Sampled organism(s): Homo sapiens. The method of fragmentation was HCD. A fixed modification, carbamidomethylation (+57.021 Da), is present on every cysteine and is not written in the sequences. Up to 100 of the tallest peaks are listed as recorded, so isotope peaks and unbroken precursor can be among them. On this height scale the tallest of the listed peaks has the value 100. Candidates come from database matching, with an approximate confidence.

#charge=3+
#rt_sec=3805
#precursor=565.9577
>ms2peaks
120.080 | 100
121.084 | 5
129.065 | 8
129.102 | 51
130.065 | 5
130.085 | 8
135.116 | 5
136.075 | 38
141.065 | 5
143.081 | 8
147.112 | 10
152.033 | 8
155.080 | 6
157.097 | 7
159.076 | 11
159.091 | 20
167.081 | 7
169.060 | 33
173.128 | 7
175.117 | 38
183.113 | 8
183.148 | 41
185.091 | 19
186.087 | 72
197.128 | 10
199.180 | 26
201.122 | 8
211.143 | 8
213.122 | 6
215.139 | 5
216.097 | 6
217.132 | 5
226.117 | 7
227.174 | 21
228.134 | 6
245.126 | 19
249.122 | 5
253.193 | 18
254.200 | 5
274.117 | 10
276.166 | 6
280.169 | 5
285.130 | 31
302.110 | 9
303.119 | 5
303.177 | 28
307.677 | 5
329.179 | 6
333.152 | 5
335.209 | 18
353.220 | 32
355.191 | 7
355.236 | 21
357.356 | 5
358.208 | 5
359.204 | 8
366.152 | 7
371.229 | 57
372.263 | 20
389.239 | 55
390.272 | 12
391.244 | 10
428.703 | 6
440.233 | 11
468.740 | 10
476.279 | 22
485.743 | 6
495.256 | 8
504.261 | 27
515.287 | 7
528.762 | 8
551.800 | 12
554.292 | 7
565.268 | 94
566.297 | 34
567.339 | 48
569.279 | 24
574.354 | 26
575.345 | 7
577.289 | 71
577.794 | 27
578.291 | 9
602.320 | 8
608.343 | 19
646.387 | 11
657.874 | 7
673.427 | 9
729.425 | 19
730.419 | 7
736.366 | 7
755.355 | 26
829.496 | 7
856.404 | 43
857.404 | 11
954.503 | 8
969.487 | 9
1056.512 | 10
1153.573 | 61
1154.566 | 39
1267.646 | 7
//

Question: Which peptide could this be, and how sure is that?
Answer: GQFPIPSITWEHAGR - 0.99

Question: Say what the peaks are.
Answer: 175.117: y1 | 303.177: y3 | 440.233: y4 | 569.279: y5 | 755.355: y6 | 856.404: y7 | 428.703: y7(2+) | 969.487: y8 | 1056.512: y9 | 528.762: y9(2+) | 1153.573: y10 | 577.289: y10(2+) | 504.261: y13(3+) | 186.087: b2 | 333.152: b3 | 169.060: b2-NH3 | 358.208: internal-FPI | 120.080: imm F | 159.091: imm W | 121.084: imm F 13C | 577.794: y10(2+) 13C | 578.291: y10(2+) 13C2 | 857.404: y7 13C